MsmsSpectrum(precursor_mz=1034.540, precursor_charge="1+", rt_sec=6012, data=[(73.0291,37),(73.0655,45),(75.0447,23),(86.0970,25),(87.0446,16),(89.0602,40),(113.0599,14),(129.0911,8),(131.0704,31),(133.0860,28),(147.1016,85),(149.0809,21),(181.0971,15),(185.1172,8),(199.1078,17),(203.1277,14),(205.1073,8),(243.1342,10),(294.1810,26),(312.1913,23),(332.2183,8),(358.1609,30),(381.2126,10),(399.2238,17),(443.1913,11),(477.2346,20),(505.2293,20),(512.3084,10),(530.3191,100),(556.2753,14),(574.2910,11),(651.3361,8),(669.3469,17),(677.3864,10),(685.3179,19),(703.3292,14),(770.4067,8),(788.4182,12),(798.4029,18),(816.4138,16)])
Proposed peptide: LEDFPTISL, 0.75; alternatively IDEFPTLIS, 0.25
Measured neutral mass: 1033.533 Da
Peaks accounted for for the first candidate:
530.3191,y5
358.1609,b3
294.1810,int(PTI-H2O)
86.0970,imm L/I
312.1913,int(PTI)
505.2293,b4
477.2346,a4
685.3179,b6-H2O
798.4029,b7-H2O
399.2238,int(PTIS)
816.4138,b7
703.3292,b6
788.4182,a7
677.3864,y6
243.1342,b2
512.3084,y5-H2O
332.2183,y3

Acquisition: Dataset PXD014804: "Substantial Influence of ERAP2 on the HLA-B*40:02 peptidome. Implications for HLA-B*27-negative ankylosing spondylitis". In terms of species, the sample is from Homo sapiens. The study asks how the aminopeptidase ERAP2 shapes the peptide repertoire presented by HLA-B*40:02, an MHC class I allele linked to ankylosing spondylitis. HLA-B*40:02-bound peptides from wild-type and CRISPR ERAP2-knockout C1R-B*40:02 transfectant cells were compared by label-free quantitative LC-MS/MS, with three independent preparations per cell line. Experimental condition: strain: HMy2.C1R transfected with HLA-B*40:02; material: B lymphoblastoid cells; extract: HLA class I-bound peptides (W6/32 immunoaffinity, acid elution). The samples were not digested with a protease. Measured on Q Exactive (HCD).